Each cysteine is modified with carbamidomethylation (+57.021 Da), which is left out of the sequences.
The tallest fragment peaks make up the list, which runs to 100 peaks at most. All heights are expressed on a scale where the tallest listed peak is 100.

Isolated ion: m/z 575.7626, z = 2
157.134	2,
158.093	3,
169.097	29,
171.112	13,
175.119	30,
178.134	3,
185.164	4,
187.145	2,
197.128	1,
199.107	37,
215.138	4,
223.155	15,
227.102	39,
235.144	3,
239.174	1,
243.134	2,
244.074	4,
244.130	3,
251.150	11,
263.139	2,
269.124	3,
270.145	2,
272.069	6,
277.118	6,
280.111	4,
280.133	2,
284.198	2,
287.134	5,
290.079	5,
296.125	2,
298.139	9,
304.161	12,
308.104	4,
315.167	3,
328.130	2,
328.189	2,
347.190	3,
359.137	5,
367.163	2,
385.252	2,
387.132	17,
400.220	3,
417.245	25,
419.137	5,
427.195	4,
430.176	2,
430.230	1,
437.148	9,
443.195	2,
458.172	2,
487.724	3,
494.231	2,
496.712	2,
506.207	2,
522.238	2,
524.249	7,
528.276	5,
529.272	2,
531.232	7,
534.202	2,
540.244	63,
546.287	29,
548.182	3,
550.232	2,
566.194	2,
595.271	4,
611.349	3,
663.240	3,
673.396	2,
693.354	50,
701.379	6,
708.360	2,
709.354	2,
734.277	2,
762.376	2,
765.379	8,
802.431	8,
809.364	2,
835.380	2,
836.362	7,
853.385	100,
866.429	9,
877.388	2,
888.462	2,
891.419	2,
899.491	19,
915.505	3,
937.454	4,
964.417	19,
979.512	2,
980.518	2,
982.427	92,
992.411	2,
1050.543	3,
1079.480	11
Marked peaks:
853.385 y6+
982.427 y7+
540.244 y8++
693.354 y5+
227.102 internal PE
199.107 internal PE-CO
175.119 y1+
546.287 y4+
169.097 b2+
417.245 y3+
964.417 y7-H2O+
387.132 internal PEC
304.161 y2+
1079.480 y8+
437.148 internal ECF
298.139 b3+
836.362 y6-NH3+
272.069 internal EC-H2O
277.118 internal FE
419.137 internal ECF-H2O
528.276 y4-H2O+
287.134 y2-NH3+
290.079 internal EC
280.111 internal CF-CO
427.195 y6++
215.138 internal EI-CO
308.104 internal CF
663.240 internal PECFE
158.093 y1-NH3+
400.220 y3-NH3+
458.172 b4+
243.134 internal EI
835.380 y6-H2O+
270.145 a3+
534.202 internal PECF
430.176 a4+
734.277 b6+
566.194 internal ECFE
550.232 internal CFEI
Ranking:
#1 APECFEIER - 99%
Chemical formula: C49H75N13O17S
Precursor mass error: -1.6 ppm
Explained intensity: 76%
Bond coverage: 8 of 8
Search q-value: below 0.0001
Looks chimeric with: VALTGLTM(ox)AEK/2 at m/z 575.31, with b2+ 171.112, b3+ 284.198, y3+ 347.190, y5+ 595.271, y6+ 708.360, y7+ 765.379, y8+ 866.429, y9+ 979.512, y10+ 1050.543

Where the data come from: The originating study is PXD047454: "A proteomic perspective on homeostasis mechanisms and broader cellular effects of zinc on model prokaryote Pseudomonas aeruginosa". Sample origin: Pseudomonas aeruginosa PAO1. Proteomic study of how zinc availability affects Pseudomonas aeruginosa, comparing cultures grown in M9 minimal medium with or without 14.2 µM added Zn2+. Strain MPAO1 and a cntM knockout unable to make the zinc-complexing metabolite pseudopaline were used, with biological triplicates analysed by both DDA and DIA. The sample: material: cells; medium: M9 minimal medium; time: 16 h (mid-log phase). Proteins were subjected to digestion with trypsin. Data acquired on Q Exactive.